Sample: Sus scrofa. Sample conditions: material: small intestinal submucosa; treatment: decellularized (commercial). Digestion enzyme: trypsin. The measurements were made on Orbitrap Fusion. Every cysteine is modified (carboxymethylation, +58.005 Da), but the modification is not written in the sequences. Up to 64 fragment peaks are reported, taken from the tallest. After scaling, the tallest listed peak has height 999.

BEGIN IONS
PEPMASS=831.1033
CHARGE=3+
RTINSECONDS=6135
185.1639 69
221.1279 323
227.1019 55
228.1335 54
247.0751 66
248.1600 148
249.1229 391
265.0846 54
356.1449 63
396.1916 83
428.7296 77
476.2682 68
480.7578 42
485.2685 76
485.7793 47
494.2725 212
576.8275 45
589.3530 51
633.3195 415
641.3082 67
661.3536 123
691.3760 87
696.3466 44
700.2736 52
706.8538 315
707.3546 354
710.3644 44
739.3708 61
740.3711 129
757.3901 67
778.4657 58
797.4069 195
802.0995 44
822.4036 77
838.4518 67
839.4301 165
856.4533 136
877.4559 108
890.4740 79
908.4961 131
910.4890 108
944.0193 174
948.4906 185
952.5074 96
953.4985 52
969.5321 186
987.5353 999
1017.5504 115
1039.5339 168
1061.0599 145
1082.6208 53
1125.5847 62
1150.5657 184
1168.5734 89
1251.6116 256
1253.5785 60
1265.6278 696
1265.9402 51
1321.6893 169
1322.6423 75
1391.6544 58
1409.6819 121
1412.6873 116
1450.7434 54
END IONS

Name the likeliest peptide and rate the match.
{"LNSNTQVVLLSATM(+31.99)PSDVLEVTK": "probable, 90%"}

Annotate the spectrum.
228.1335 b2
248.1600 y2
476.2682 y4
485.2685 y9-H2O++
494.2725 y9++
589.3530 y5
641.3082 int PSDVLE
696.3466 y13-H2O++
739.3708 b7-H2O
757.3901 b7
838.4518 b8-H2O
839.4301 b8-NH3
856.4533 b8
890.4740 y8
908.4961 y17-H2O++
952.5074 b9-NH3
969.5321 b9
987.5353 y9
1082.6208 b10
1150.5657 y10
1251.6116 y11
1322.6423 y12
1391.6544 y13-H2O
1409.6819 y13

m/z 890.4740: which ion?
The signal at m/z 890.4740 corresponds to y8, namely the last 8 residues (SDVLEVTK), charge 1+.

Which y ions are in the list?
y2, y4, y5, y8, y9, y10, y11, y12 and y13.

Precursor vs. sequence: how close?
That is an error of -0.3 ppm, since the calculated m/z is 831.1035.

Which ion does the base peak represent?
m/z 987.5353 corresponds to y9, i.e. the last 9 residues (PSDVLEVTK), charge 1+.